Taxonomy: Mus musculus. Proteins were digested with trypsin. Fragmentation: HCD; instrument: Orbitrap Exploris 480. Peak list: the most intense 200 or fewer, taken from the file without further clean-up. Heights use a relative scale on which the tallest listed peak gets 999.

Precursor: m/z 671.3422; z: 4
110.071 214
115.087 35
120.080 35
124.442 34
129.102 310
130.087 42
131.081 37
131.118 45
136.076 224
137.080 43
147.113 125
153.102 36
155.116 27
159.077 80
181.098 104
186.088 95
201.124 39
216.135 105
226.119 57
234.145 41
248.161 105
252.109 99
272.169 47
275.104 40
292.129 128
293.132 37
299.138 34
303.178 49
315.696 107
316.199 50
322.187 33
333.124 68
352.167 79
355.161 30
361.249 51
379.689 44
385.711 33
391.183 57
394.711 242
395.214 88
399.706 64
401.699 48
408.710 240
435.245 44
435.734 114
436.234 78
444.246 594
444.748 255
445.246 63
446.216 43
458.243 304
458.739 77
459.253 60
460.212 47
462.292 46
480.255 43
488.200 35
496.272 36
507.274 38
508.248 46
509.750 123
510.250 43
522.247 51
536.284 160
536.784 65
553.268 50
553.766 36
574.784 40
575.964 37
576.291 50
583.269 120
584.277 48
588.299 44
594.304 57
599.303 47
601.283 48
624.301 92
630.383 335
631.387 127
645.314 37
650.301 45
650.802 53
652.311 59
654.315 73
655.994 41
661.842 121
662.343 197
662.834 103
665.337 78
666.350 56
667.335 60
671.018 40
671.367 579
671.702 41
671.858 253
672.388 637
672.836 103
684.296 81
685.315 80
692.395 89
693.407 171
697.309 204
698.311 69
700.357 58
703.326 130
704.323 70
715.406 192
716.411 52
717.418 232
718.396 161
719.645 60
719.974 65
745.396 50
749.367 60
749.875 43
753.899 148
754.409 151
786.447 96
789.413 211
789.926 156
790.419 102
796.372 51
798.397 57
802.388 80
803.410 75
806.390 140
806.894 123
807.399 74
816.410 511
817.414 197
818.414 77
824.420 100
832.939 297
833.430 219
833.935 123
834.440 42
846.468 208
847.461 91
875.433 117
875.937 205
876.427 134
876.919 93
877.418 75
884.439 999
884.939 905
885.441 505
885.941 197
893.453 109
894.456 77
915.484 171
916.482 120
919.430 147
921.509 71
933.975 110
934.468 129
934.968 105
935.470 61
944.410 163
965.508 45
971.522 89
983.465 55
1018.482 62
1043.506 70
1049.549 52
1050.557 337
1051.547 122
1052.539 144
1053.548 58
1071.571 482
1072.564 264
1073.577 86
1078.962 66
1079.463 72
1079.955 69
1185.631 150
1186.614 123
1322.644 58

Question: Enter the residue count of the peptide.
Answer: It contains 25 residues.

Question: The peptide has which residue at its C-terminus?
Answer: Lysine (K).

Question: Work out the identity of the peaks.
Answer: {"110.071": "imm H", "129.102": "y(1)-H2O", "130.087": "y(1)-NH3", "131.081": "int. SA-CO", "147.113": "y(1)", "159.077": "int. SA", "216.135": "b(2)", "226.119": "int. PQ", "248.161": "y(2)", "252.109": "int. HN", "315.696": "y(6)++", "316.199": "y(6)++ 13C", "322.187": "int. ALH", "333.124": "int. CSAA", "352.167": "b(6)++", "355.161": "int. PQE", "361.249": "y(3)", "399.706": "b(7)-H2O++", "408.710": "b(7)++", "436.234": "int. ALHN", "458.243": "b(8)++", "459.253": "b(4)", "462.292": "y(4)", "488.200": "int. DKED", "509.750": "b(9)++", "510.250": "b(9)++ 13C", "536.284": "y(10)++", "536.784": "y(10)++ 13C", "553.268": "b(10)++", "553.766": "b(10)++ 13C", "588.299": "b(5)", "624.301": "b(12)++", "630.383": "y(6)", "631.387": "y(6) 13C", "655.994": "b(18)+++", "661.842": "y(12)++", "685.315": "b(6)-H2O", "703.326": "b(6)", "704.323": "b(6) 13C", "717.418": "y(7)", "745.396": "y(14)-NH3++", "749.367": "b(14)++", "749.875": "b(14)++ 13C", "753.899": "y(14)++", "789.413": "y(15)++", "798.397": "b(7)-H2O", "806.390": "b(15)++", "806.894": "b(15)++ 13C", "807.399": "b(15)++ 13C2", "816.410": "b(7)", "817.414": "b(7) 13C", "818.414": "b(7) 13C2", "824.420": "y(16)-NH3++", "832.939": "y(16)++", "846.468": "y(8)", "875.433": "y(17)-H2O++", "875.937": "y(17)-NH3++", "884.439": "y(17)++", "884.939": "y(17)++ 13C", "885.441": "y(17)++ 13C2", "885.941": "y(17)++ 13C3", "915.484": "b(8)", "916.482": "b(8) 13C", "933.975": "y(18)++", "934.468": "y(18)++ 13C", "934.968": "y(18)++ 13C2", "935.470": "y(18)++ 13C3", "983.465": "b(18)++", "1018.482": "b(9)", "1071.571": "y(10)", "1185.631": "y(11)", "1322.644": "y(12)"}

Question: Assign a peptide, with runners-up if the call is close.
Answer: {"SKDKEDLVCSAALHNPQESPATLTK": "99%"}

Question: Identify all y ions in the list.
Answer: y1, y2, y3, y4, y6, y7, y8, y10, y11, y12, y14, y15, y16, y17 and y18.

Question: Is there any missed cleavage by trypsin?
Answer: 2, namely after K2 and K4.

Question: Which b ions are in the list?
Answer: b2, b4, b5, b6, b7, b8, b9, b10, b12, b14, b15 and b18.